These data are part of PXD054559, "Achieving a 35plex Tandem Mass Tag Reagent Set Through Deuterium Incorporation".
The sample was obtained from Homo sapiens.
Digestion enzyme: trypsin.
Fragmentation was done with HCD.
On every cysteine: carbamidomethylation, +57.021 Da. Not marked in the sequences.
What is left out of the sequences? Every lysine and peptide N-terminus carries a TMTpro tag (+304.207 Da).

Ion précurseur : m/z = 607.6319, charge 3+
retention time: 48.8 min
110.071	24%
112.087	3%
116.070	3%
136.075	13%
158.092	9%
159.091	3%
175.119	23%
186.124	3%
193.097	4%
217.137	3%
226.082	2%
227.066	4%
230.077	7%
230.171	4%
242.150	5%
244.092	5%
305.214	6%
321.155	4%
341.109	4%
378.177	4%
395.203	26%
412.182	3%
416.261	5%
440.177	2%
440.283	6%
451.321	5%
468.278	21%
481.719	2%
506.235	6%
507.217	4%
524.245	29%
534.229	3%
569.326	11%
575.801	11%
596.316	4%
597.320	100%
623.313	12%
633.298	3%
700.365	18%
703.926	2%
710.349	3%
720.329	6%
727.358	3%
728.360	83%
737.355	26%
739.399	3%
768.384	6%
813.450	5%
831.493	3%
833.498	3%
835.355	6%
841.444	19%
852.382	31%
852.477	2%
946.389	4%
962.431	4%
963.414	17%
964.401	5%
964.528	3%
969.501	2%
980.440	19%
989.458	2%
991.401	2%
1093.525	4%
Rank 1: YEMLQDNVEGYR (99%)
Formula: C73[13C]7H122N18[15N]2O26S | Monoisotopic mass: 1819.8735 Da | Precursor error: +0.2 ppm | Matched intensity: 80% | Backbone bonds with an ion: 10 of 11 | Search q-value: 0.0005 | From protein: Nucleoprotein TPR (TPR, P12270) | Position in protein: 725-736 | Organism: Homo sapiens
Fragment assignments:
112.087 imm R-NH3
136.075 imm Y
158.092 y1-NH3+
175.119 y1+
230.077 int(DN)
242.150 int(LQ)
244.092 int(QD)
305.214 cleaved tag
321.155 y2-NH3+
378.177 y3-NH3+
395.203 y3+
440.283 a1+
468.278 b1+
481.719 y8-H2O++
506.235 y4-H2O+
507.217 y4-NH3+
524.245 y4+
569.326 a2+
597.320 b2+
623.313 y5+
700.365 a3+
710.349 b3-H2O+
720.329 y6-NH3+
728.360 b3+
737.355 y6+
813.450 a4+
835.355 y7-NH3+
841.444 b4+
852.382 y7+
962.431 y8-H2O+
963.414 y8-NH3+
969.501 b5+
980.440 y8+
1093.525 y9+